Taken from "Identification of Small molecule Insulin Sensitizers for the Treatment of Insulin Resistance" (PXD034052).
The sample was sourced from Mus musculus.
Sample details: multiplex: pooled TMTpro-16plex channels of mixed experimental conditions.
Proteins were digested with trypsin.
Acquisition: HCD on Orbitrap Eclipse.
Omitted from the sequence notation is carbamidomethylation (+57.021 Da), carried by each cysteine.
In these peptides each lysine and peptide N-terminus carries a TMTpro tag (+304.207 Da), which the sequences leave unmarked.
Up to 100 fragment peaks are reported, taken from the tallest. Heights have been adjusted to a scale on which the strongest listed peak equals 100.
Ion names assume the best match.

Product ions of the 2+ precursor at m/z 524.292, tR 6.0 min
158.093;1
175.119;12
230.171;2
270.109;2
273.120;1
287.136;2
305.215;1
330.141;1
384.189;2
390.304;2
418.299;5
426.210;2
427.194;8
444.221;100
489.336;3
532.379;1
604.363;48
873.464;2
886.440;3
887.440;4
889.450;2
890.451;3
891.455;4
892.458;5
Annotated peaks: 175.12 -> y1 +R, 444.22 -> y4 +PGD, 418.30 -> b1 +L, 489.34 -> b2 +A, 604.36 -> b3 +D, 873.46 -> b6 +PGD, 158.09 -> y1-NH3, 273.12 -> y2-NH3, 330.14 -> y3-NH3, 426.21 -> y4-H2O, 427.19 -> y4-NH3, 390.30 -> a1, 270.11 -> DPG internal, 305.22 -> cleaved tag
Matches: {"LADPGDR": "fairly high, 85%", "none of these": "very low, 15%"}
Calculated monoisotopic mass: 1046.5681 Da
Bond coverage: 4 of 6
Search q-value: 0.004
Precursor neutral mass: 1046.569 Da
Order taken from the database: P4-D6